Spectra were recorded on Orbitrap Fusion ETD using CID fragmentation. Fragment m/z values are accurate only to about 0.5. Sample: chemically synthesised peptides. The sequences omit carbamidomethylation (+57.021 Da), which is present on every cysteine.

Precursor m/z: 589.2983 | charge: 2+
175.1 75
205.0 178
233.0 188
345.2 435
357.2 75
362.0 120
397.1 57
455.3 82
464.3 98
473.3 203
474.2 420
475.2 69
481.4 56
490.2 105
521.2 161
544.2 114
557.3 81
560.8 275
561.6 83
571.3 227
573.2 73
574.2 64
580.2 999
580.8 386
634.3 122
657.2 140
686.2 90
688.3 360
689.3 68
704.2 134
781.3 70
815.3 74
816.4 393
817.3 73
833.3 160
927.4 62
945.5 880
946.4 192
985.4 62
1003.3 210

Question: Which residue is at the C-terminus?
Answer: R = arginine.

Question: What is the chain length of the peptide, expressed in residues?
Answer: The peptide has 10 residues.

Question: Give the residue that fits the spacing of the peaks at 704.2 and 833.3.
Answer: It works out to 129.1, which fits glutamate (E) (residue mass 129.0).

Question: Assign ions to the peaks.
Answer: y1 175.1 | y3 345.2 | y4 474.2 | y6 688.3 | y7 816.4 | y8 945.5 | y8^2+ 473.3 | b2 233.0 | b3 362.0 | b4 490.2 | b6 704.2 | b7 833.3 | b9 1003.3 | y8-18 927.4 | y8-18^2+ 464.3 | b5-18 573.2 | b6-18 686.2 | b7-18 815.3 | b9-18 985.4 | a2 205.0 | prec-18^2+ 580.2 | y4 iso1 475.2 | y6 iso1 689.3 | y7 iso1 817.3 | y8 iso1 946.4

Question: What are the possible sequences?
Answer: TMEQTLEGLR - 0.99

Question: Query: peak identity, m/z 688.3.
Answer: It is y6 at m/z 688.3: the last 6 residues (TLEGLR), charge 1+.

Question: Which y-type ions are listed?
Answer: y1, y3, y4, y6, y7 and y8.